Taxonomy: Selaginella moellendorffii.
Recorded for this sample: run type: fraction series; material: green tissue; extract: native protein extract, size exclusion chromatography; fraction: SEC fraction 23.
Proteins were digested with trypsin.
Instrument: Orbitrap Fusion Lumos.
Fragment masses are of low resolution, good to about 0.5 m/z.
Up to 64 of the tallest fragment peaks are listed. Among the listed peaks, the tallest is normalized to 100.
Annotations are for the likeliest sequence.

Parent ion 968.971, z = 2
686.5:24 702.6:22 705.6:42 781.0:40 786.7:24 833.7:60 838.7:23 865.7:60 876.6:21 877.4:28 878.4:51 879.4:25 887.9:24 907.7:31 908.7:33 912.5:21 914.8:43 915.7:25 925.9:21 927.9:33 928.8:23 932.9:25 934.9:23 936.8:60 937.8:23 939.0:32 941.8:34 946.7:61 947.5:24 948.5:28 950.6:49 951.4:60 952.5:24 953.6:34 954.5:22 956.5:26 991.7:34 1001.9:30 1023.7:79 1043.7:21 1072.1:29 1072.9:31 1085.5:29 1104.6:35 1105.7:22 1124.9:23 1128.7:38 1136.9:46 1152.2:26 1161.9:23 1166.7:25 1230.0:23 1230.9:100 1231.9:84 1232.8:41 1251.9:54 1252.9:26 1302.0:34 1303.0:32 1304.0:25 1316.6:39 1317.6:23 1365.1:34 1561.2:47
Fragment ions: 705.6 y6; 833.7 y8; 878.4 b8; 879.4 b8 isotope; 946.7 y9; 947.5 y9 isotope; 991.7 b9; 1104.6 b10; 1105.7 b10 isotope; 1161.9 b11
Interpretation: DDFVEASNILGAADWVSK
Probability: 90%
Competing matches: none
Modified residues: none | Calculated monoisotopic mass: 1935.9214 Da | Intensity explained: 17% | Backbone bonds with an ion: 5 of 17 | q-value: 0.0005 | Precursor neutral mass: 1935.927 Da | Residues the ladder does not order: D1-N8, A13-K18